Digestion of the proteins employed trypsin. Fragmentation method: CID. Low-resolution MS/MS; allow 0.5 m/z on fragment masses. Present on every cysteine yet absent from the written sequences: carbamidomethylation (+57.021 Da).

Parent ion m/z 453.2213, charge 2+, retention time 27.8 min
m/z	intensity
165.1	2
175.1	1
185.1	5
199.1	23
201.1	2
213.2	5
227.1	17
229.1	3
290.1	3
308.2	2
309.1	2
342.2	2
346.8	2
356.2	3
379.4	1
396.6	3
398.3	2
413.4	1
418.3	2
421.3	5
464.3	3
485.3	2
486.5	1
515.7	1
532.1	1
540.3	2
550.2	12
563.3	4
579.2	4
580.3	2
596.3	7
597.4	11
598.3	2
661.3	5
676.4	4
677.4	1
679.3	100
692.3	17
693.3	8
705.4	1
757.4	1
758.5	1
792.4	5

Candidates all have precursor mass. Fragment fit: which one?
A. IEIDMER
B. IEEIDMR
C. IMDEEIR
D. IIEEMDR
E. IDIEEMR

The answer is IIEEMDR, option D.

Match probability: 99%
Ions assigned: 175.1: y1; 199.1: a2; 227.1: b2; 290.1: y2; 356.2: b3; 396.6: y6²⁺; 421.3: y3; 550.2: y4; 661.3: y5-H2O; 679.3: y5; 792.4: y6